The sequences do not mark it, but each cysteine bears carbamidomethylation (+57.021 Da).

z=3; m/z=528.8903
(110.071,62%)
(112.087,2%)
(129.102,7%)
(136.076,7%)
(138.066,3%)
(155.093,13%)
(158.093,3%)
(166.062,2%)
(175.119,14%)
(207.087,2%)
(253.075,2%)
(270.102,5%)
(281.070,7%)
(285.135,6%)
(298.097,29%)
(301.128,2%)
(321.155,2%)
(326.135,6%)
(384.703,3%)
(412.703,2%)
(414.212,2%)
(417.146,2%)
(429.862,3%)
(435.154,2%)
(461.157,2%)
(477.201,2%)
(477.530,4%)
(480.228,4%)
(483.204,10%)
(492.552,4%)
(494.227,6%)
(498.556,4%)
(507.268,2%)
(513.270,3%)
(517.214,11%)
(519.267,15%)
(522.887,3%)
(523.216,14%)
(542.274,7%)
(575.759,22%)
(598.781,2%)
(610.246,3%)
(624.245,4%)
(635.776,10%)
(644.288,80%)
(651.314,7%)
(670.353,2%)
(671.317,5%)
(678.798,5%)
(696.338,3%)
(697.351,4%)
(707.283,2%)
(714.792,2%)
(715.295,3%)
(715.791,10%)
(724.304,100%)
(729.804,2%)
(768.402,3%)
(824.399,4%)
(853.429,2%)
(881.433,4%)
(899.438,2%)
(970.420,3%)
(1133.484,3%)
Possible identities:
  HCHYCREGFYR - 0.99
Modified residues: only the fixed ones | Theoretical neutral mass: 1583.6510 Da | Precursor mass error: -1.2 ppm | Bonds covered: 9 of 10 | Residues whose order the peaks leave open: G8-F9
Interpreted peaks:
- y1, 175.12
- y4, 542.27
- y5, 671.32
- y6++, 414.21
- y7++, 494.23
- y8++, 575.76
- y9++, 644.29
- y9+++, 429.86
- y10++, 724.30
- y10+++, 483.20
- b2, 298.10
- b3, 435.15
- b9++, 624.25
- y1-NH3, 158.09
- y2-NH3, 321.16
- y7-NH3, 970.42
- y8-NH3, 1133.48
- y9-NH3++, 635.78
- y10-H2O++, 715.30
- y10-NH3++, 715.79
- b3-H2O, 417.15
- a2, 270.10
- prec-H2O+++, 522.89
- prec-NH3+++, 523.22
- int(HY), 301.13
- int(CHY), 461.16
- imm H, 110.07
- imm R-NH3, 112.09
- imm Y, 136.08

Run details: Sample conditions: run type: standard. The peptide ions were fragmented by HCD. Origin: chemical peptide synthesis.